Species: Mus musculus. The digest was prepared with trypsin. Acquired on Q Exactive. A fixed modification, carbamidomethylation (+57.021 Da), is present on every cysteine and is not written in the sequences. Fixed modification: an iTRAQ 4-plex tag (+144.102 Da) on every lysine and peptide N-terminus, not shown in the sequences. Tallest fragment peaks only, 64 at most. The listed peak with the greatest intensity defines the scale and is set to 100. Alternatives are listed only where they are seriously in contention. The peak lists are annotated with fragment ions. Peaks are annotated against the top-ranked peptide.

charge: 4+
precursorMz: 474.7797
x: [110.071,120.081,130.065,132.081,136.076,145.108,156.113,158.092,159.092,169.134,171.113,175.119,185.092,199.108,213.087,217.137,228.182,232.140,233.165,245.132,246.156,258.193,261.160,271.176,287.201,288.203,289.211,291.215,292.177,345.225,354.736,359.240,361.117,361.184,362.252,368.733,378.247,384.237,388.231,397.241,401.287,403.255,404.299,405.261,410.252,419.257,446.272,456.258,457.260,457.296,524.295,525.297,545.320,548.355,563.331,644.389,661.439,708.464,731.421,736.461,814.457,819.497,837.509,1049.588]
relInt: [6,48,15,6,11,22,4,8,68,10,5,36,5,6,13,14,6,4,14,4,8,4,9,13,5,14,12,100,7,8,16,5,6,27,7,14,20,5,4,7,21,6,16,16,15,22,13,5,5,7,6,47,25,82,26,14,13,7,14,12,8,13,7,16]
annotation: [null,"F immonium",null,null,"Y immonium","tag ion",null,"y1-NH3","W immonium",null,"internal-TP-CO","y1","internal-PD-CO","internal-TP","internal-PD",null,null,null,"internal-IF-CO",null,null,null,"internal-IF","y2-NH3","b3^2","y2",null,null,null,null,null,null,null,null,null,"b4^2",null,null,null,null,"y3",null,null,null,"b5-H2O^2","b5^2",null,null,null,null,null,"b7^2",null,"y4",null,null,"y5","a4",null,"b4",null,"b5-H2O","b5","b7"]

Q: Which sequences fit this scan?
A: KVGYTPDWIFLLR
Confidence in the match: firm

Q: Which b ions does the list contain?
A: b3, b4, b5 and b7.

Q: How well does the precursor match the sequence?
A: The calculated value is m/z 474.7801, and the resulting error is -0.8 ppm.